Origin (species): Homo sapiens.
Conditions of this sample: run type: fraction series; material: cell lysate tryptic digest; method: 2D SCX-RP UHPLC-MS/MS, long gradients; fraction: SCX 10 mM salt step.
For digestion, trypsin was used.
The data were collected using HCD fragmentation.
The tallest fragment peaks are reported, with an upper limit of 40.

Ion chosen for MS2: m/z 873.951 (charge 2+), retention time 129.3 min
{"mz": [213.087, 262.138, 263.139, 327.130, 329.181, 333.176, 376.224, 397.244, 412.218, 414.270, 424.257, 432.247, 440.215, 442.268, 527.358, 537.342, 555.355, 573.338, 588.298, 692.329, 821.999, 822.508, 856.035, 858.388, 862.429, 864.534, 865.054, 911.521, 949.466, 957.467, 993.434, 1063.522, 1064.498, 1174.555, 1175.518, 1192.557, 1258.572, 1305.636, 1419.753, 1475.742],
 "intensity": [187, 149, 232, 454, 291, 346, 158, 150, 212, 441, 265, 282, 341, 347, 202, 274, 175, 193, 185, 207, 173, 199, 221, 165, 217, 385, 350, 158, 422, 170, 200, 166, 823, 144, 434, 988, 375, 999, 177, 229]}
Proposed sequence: TGLGLLQ[Deamidated]DSGLC[Carbamidomethyl]VVADK - 0.99
Mods: deamidation on Q7 and carbamidomethylation on C12
Calculated mass: 1745.8870 Da
Share of listed intensity explained: 47%
Protein match: DNA-directed RNA polymerase I subunit RPA2 (POLR1B, Q9H9Y6)
Location: 443-459
Taxon: Homo sapiens
Annotation: {"262.138": "y2", "329.181": "b4", "333.176": "y3", "414.270": "a5", "424.257": "b5-H2O", "432.247": "y4", "442.268": "b5", "527.358": "a6", "537.342": "b6-H2O", "555.355": "b6", "1063.522": "y10", "1174.555": "y11-H2O", "1175.518": "y11-NH3", "1192.557": "y11", "1305.636": "y12", "1475.742": "y14"}